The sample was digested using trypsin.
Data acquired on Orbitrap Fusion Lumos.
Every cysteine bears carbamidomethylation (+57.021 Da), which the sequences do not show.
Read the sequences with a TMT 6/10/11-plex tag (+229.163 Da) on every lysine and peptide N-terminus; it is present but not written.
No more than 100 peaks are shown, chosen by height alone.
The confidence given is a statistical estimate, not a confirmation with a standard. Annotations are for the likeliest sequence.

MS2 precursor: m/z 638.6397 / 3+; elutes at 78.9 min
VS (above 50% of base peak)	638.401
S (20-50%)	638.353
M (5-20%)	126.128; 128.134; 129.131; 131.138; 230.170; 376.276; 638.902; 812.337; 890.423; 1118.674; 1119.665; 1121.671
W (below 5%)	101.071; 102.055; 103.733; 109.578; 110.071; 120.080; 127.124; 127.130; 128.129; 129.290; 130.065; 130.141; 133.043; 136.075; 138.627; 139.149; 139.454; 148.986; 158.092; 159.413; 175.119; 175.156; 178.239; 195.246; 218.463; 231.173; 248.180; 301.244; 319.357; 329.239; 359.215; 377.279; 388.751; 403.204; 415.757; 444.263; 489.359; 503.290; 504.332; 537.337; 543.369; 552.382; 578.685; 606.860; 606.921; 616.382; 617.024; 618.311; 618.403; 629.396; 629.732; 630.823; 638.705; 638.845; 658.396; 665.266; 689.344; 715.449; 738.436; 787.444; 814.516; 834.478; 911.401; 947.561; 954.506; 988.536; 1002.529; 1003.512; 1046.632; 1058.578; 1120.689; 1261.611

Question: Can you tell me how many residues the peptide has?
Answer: Length: 15 residues.

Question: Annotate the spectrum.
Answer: 175.12 y1 +R | 665.27 y5 | 812.34 y6 +F | 911.40 y7 +V | 329.24 b1 +V | 618.31 b3 +CE | 689.34 b4 +A | 890.42 b7 +GSG | 1003.51 b8 +L | 158.09 y1-17 | 301.24 a1 | 101.07 imm Q | 102.06 imm E | 120.08 imm F | 133.04 imm C(cam) | 230.17 cleaved tag | 126.13 tag reporter | 127.12 tag reporter | 127.13 tag reporter | 128.13 tag reporter | 128.13 tag reporter | 129.13 tag reporter | 130.14 tag reporter | 131.14 tag reporter | 231.17 cleaved tag isotope

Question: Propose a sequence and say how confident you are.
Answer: VCEAGSGLVFSCQDR
How sure: almost certain